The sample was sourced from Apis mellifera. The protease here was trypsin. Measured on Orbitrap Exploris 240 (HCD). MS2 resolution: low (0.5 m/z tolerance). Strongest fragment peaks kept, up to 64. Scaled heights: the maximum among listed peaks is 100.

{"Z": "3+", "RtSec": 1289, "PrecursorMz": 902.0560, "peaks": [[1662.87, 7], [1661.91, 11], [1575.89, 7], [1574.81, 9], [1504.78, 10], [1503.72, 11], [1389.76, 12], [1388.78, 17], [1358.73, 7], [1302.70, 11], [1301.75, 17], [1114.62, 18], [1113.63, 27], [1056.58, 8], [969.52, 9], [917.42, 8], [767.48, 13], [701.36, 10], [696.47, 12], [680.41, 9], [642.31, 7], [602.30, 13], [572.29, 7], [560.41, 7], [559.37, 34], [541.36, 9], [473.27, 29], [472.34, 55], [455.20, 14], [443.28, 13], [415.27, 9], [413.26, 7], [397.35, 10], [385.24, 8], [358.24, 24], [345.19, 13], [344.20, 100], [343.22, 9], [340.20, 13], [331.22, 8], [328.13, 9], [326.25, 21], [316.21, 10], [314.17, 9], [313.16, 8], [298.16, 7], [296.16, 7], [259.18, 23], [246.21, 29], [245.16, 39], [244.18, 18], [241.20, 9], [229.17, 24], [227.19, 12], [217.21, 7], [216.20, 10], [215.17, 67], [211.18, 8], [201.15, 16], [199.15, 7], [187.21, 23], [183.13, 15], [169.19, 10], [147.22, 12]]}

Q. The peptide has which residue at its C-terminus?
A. Lysine, i.e. K.

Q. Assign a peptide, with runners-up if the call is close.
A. VDEVEEVDQSADSGMGSSDAHSPEVK
Match confidence: 99%
Runners-up: none close

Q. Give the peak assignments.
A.
- 147.22: y1
- 246.21: y2
- 472.34: y4
- 559.37: y5
- 696.47: y6
- 767.48: y7
- 969.52: y9
- 1056.58: y10
- 1113.63: y11
- 1301.75: y13
- 1388.78: y14
- 1503.72: y15
- 1574.81: y16
- 1661.91: y17
- 215.17: b2
- 344.20: b3
- 443.28: b4
- 572.29: b5
- 701.36: b6
- 229.17: y2-NH3
- 358.24: y3-NH3
- 541.36: y5-H2O
- 642.31: y13-H2O 2+
- 326.25: b3-H2O
- 187.21: a2
- 316.21: a3
- 415.27: a4
- 560.41: y5 iso1
- 1114.62: y11 iso1
- 1302.70: y13 iso1
- 1389.76: y14 iso1
- 1504.78: y15 iso1
- 1575.89: y16 iso1
- 1662.87: y17 iso1

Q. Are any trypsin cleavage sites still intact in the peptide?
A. Count: 0.